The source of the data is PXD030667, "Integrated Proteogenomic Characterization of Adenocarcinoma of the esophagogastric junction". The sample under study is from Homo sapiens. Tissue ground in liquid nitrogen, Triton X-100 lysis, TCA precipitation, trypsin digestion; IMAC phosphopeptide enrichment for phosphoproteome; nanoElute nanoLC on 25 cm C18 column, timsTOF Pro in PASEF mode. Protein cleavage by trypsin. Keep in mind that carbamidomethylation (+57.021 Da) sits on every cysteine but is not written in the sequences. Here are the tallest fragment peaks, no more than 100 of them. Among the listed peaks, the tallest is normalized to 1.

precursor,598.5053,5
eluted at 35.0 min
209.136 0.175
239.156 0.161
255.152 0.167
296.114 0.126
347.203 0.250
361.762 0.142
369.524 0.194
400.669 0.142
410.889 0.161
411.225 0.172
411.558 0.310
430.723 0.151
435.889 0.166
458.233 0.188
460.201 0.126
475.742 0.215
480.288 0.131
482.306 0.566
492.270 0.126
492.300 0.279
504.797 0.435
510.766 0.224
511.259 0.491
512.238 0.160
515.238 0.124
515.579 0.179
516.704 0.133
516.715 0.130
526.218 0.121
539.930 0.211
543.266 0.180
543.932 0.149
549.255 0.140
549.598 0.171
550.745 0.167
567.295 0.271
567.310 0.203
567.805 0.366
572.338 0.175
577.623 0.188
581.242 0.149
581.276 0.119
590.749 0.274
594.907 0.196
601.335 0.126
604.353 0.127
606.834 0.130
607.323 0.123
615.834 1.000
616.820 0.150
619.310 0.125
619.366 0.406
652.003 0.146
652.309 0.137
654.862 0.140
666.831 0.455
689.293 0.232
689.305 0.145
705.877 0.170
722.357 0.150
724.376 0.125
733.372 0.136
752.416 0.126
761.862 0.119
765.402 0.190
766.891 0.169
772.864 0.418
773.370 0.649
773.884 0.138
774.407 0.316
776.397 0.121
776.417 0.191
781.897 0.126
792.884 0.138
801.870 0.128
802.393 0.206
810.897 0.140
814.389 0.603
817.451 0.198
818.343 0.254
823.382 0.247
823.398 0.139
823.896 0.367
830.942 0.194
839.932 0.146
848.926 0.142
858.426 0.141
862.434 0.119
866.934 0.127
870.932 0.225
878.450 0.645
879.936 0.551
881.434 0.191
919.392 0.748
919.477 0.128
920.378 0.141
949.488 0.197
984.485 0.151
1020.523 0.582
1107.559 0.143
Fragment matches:
* 209.136 = a2+
* 369.524 = b9+++
* 410.889 = y12+++
* 411.225 = y7++
* 430.723 = y8-H2O++
* 482.306 = y4+
* 492.300 = b4+
* 504.797 = b9-H3PO4++
* 510.766 = y10++
* 515.579 = b13+++
* 567.310 = y11++
* 572.338 = b5-NH3+
* 594.907 = p-H2O^5
* 606.834 = y12-H2O++
* 607.323 = y12-NH3++
* 615.834 = y12++
* 619.310 = b16+++
* 619.366 = y5+
* 666.831 = b11++
* 772.864 = b13++
* 773.370 = b13++ 13C
* 774.407 = b14-H3PO4++
* 814.389 = b14-H2O++
* 823.398 = b14++
* 830.942 = b15-H3PO4++
* 870.932 = b15-H2O++
* 878.450 = y8+
* 879.936 = b15++
* 919.477 = b16-H2O++
* 949.488 = y9+
* 1020.523 = y10+
Proposed peptide: HVVRPPPRS[Phospho]PEPDTLPLAAGSDHPLPR
Chance of being right: 99%
Mods: phosphorylation on S9
Chemical formula: C129H207N40O40P
Calculated mass: 2987.5131 Da
Error: -7.7 ppm
Bond coverage: 13 of 26
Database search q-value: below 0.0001
Protein match: F-box/LRR-repeat protein 19 (FBXL19, Q6PCT2)
Organism: Homo sapiens
Precursor neutral mass: 2987.490 Da
Order taken from the database: H1-R4, P5-S9, P10-E11, P12-D13, S21-D22, P24-R27